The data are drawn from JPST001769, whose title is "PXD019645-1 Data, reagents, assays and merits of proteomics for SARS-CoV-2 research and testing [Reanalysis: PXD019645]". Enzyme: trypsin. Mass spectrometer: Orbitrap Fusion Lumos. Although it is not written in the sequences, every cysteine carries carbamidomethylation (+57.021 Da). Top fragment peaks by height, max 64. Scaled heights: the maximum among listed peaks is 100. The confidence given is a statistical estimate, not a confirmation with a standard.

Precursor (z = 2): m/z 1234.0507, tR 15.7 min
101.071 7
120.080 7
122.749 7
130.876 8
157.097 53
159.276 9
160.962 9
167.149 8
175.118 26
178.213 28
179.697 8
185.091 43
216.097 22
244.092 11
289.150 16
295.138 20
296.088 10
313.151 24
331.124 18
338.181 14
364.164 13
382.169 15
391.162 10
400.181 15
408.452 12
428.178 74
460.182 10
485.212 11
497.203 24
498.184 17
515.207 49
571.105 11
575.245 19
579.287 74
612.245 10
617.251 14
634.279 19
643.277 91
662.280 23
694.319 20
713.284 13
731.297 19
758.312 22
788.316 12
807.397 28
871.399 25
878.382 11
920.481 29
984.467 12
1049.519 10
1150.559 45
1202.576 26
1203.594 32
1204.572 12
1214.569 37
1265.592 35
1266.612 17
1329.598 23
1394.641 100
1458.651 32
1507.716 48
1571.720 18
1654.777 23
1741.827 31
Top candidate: SPSQDFSFIEDTEILDSAM(+15.99)YR (99%)
Modified residues: oxidation on M19
Chemical formula: C107H159N25O40S
Calculated monoisotopic mass: 2466.0897 Da
Precursor mass error: -1.2 ppm
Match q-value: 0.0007
Measured neutral mass: 2466.087 Da
Annotation:
mz,ion
175.118,y1
338.181,y2
485.212,y3
643.277,y5
758.312,y6
871.399,y7
984.467,y8
1214.569,y10
1329.598,y11
1458.651,y12
1571.720,y13
185.091,b2
400.181,b4
515.207,b5
662.280,b6
579.287,y5-CH4SO
807.397,y7-CH4SO
920.481,y8-CH4SO
1049.519,y9-CH4SO
1265.592,y11-CH4SO
1394.641,y12-CH4SO
1507.716,y13-CH4SO
1741.827,y15-CH4SO
382.169,b4-H2O
497.203,b5-H2O
498.184,b5-NH3
731.297,b7-H2O
157.097,a2
634.279,a6
295.138,internal-PSQ-H2O
313.151,internal-PSQ
331.124,internal-SQD
391.162,internal-QDF
428.178,internal-PSQD
575.245,internal-PSQDF
101.071,imm Q
120.080,imm F